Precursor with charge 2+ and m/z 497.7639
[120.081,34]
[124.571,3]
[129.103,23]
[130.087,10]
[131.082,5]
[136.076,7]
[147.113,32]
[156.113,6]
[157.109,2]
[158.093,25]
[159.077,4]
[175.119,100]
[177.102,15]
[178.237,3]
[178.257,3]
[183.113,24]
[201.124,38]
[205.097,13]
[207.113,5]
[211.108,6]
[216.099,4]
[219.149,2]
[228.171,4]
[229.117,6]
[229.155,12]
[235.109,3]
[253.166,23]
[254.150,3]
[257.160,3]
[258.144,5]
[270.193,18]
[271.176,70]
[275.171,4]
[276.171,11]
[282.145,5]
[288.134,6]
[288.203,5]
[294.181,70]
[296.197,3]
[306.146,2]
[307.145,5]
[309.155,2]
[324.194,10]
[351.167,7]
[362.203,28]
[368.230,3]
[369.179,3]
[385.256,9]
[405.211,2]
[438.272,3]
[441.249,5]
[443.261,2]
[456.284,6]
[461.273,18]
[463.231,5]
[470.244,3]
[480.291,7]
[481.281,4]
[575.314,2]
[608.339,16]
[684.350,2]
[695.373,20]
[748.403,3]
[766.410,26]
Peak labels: 147.113 [y1], 275.171 [y2], 362.203 [y3], 461.273 [y4], 608.339 [y5], 695.373 [y6], 766.410 [y7], 229.117 [b2], 129.103 [y1-H2O], 130.087 [y1-NH3], 257.160 [y2-H2O], 258.144 [y2-NH3], 443.261 [y4-H2O], 748.403 [y7-H2O], 211.108 [b2-H2O], 282.145 [b3-H2O], 369.179 [b4-H2O], 201.124 [a2], 288.134 [int ASF-H2O], 306.146 [int ASF], 405.211 [int VASF], 120.081 [imm(F)]
Candidates:
- EVASFVSQK (0.99)
Modifications: none
Molecular formula: C44H71N11O15
Calculated monoisotopic mass: 993.5131 Da
Precursor error: +0.1 ppm
Share of listed intensity explained: 36%
Bond coverage: 7 of 8
Precursor neutral mass: 993.513 Da
Order not fixed by the main ion series: E1-V2

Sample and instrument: Sample from Moorella thermoacetica ATCC 39073. The protein sample was treated with trypsin for digestion. Acquired on Orbitrap Fusion Lumos with HCD.